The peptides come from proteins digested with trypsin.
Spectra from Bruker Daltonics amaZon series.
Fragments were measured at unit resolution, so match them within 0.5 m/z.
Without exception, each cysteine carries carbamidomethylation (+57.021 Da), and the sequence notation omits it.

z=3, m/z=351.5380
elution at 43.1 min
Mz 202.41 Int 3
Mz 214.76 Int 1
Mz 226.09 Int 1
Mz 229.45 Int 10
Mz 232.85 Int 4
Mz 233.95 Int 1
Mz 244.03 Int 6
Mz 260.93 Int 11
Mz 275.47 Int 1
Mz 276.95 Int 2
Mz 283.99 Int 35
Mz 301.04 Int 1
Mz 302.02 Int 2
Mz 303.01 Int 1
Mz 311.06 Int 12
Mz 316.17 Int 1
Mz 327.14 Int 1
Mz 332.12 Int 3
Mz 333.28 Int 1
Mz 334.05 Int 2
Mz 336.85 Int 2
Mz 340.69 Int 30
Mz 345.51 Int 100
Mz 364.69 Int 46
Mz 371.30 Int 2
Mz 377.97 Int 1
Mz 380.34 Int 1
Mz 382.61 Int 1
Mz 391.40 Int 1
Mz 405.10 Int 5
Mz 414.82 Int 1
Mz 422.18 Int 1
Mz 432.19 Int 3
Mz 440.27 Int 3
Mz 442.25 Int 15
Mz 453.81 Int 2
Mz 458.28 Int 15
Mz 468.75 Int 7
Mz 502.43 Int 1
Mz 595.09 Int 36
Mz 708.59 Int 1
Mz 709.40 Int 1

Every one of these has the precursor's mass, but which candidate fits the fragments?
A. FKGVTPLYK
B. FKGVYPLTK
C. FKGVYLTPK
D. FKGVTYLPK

Answer C: FKGVYLTPK. Matched fragment ions of the b and y series: 6 for A, 7 for B, 11 for C and 7 for D.

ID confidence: 0.99
Fragment ions: y_4^2+ 229.45; y_2 244.03; y_5^2+ 311.06; prec-18^3+ 345.51; b_7^2+ 405.10; b_4 432.19; y_4-18 440.27; y_4 458.28; b_5 595.09